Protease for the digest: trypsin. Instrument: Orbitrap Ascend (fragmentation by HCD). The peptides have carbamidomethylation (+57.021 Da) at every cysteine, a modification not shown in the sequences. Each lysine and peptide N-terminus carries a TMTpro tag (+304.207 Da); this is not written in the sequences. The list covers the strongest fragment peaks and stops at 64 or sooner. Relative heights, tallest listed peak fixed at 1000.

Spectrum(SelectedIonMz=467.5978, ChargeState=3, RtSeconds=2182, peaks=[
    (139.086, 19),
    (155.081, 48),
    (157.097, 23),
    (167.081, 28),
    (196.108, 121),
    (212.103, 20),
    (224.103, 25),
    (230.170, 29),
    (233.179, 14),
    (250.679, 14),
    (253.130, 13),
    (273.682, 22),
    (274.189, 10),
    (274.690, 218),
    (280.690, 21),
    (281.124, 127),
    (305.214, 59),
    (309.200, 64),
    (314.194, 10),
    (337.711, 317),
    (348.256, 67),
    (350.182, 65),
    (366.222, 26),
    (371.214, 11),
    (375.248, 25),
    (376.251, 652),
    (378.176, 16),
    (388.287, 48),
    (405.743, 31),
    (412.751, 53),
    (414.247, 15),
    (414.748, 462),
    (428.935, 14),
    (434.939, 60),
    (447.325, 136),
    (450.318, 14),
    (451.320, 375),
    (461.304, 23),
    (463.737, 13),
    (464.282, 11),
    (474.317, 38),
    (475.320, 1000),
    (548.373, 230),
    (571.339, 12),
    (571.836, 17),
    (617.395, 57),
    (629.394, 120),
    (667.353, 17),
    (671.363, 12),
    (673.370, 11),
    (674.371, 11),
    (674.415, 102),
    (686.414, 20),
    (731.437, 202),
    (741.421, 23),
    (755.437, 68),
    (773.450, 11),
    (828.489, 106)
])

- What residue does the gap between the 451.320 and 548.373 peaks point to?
  Here the gap is 97.053, a match for proline (P) with its residue mass of 97.053.

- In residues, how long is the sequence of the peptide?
  It has 8 residues.

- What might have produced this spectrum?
  AVPGGS(+79.97)PK
Match probability: 0.99

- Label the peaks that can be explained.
  451.320 -> y1 +K | 548.373 -> y2 +P | 274.690 -> y2^2 | 463.737 -> y6^2 | 376.251 -> b1 +A | 475.320 -> b2 +V | 629.394 -> b4 +PG | 686.414 -> b5 +G | 617.395 -> y3-H3PO4 | 309.200 -> y3-H3PO4^2 | 674.415 -> y4-H3PO4 | 337.711 -> y4-H3PO4^2 | 731.437 -> y5-H3PO4 | 366.222 -> y5-H3PO4^2 | 828.489 -> y6-H3PO4 | 414.748 -> y6-H3PO4^2 | 464.282 -> y7-H3PO4^2 | 755.437 -> b6-H3PO4 | 348.256 -> a1 | 447.325 -> a2 | 434.939 -> precursor-H3PO4^3 | 155.081 -> PG internal | 212.103 -> PGG internal | 305.214 -> cleaved tag

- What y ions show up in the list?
  y1, y2 and y6.

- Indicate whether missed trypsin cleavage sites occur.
  No.

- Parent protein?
  Rho guanine nucleotide exchange factor 26 (ARHGEF26, Q96DR7), residues 119 to 126.